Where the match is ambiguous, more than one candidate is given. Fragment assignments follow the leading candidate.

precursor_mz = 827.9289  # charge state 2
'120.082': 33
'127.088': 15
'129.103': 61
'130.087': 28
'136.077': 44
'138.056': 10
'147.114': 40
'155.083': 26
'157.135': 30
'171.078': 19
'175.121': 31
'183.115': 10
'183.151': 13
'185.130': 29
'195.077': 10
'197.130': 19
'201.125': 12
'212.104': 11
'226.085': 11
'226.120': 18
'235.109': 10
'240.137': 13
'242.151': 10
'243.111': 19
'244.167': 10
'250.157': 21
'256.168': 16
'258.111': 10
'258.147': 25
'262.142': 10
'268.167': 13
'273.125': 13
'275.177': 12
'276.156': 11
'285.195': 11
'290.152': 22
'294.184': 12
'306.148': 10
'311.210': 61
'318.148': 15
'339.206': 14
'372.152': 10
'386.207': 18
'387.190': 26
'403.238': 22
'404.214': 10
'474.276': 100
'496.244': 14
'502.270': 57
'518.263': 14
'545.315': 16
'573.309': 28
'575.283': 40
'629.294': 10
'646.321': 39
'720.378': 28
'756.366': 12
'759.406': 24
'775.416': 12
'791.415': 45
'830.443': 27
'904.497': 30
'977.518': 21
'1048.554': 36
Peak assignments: 120.082 (imm. F), 129.103 (y1-18), 130.087 (y1-17), 136.077 (imm. Y), 147.114 (y1), 242.151 (b2), 243.111 (internal-AGN), 256.168 (internal-ALA), 258.147 (y2-18), 276.156 (y2), 290.152 (internal-AFA), 306.148 (internal-AYA), 372.152 (internal-NQE), 386.207 (y3-18), 387.190 (y3-17), 403.238 (internal-AFAL), 404.214 (y3), 518.263 (y4), 575.283 (y5), 629.294 (y6-17), 646.321 (y6), 759.406 (y7), 830.443 (y8), 977.518 (y9), 1048.554 (y10)
Proposed sequence: (+57.02)-ALMAYAFALAGNQEK
Match confidence: 0.45
Competing matches: ALM(+57.02)AYAFALAGNQEK, probability 0.20
The peaks do not settle the modification site.
Precursor neutral mass: 1653.843 Da

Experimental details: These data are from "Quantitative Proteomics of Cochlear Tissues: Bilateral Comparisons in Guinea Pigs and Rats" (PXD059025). Organisms in this study: Rattus norvegicus and Cavia porcellus. Sample details: run type: fraction series; material: cochlea (whole tissue); health: healthy; extract: SDS-PAGE in-gel trypsin digest; fraction: gel slice 2. The protease used was trypsin. Fragmentation by HCD; spectra measured on Q Exactive.